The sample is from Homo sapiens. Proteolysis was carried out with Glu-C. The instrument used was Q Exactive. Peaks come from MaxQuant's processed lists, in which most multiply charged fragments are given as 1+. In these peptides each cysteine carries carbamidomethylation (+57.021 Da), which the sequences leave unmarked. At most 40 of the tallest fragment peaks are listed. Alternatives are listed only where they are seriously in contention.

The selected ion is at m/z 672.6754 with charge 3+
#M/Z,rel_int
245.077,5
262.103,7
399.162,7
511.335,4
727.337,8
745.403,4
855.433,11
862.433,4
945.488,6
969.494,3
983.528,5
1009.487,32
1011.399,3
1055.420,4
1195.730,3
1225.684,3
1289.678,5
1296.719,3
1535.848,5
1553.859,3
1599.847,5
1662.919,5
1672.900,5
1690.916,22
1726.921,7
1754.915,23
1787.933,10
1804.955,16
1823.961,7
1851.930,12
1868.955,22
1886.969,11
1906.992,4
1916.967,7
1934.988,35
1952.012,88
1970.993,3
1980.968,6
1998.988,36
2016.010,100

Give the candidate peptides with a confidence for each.
RLQISM(ox)CQKKAKEHNE
Match confidence: 99%

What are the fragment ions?
245.077 -> y2-NH3+, 262.103 -> y2+, 399.162 -> y3+, 511.335 -> b4+, 727.337 -> y6+, 745.403 -> b6+, 855.433 -> y7+, 969.494 -> b8-CH4SO+, 983.528 -> y8+, 1225.684 -> b10-CH4SO+, 1289.678 -> b10+, 1296.719 -> b11-CH4SO+, 1553.859 -> b13-CH4SO+, 1599.847 -> b13-H2O+, 1690.916 -> b14-CH4SO+, 1726.921 -> a14+, 1754.915 -> b14+, 1804.955 -> b15-CH4SO+, 1851.930 -> b15-NH3+, 1868.955 -> b15+, 2016.010 -> p+